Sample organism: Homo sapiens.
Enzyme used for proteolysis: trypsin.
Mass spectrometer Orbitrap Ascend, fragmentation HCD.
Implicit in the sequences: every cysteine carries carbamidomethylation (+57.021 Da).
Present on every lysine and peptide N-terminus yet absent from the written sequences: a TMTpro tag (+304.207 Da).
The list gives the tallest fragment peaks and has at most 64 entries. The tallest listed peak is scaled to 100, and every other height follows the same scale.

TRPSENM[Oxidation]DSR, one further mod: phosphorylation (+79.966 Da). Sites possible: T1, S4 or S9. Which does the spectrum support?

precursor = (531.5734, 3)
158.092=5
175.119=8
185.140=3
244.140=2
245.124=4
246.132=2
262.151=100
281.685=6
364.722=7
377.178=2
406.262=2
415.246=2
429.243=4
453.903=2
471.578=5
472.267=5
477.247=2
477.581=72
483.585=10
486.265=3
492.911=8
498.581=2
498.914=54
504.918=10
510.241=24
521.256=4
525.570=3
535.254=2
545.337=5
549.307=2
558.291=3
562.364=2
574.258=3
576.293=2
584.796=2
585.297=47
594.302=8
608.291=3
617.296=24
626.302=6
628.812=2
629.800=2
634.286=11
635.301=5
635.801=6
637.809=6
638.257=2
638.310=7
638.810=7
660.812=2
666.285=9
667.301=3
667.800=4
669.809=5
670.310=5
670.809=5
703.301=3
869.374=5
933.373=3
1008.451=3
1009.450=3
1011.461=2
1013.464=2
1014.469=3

The modification lies on S4, hence TRPS[Phospho]ENM[Oxidation]DSR. Ion(s) b2²⁺ at 281.685, b1 at 406.262 and b2 at 562.364: match for S4, no match for T1. The ion evidence from y2 at 262.151, b6²⁺ at 535.254 and b8²⁺ at 666.285 matches a modified S4 and not a modification on S9.

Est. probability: 0.99
Explained peaks:
  158.092 y1-NH3
  175.119 y1
  244.140 y2-H2O
  245.124 y2-NH3
  262.151 y2
  281.685 b2²⁺
  364.722 b4-H3PO4²⁺
  377.178 y3
  406.262 b1
  429.243 b5-H3PO4²⁺
  486.265 b6-H3PO4²⁺
  498.914 prec-H3PO4³⁺
  510.241 prec-CH4SO³⁺
  525.570 prec-H2O³⁺
  535.254 b6²⁺
  545.337 b2-NH3
  562.364 b2
  574.258 y5-CH4SO
  617.296 b8-H3PO4²⁺
  638.257 y5
  660.812 b9-H3PO4²⁺
  666.285 b8²⁺
  703.301 y6-CH4SO
  933.373 y8-H3PO4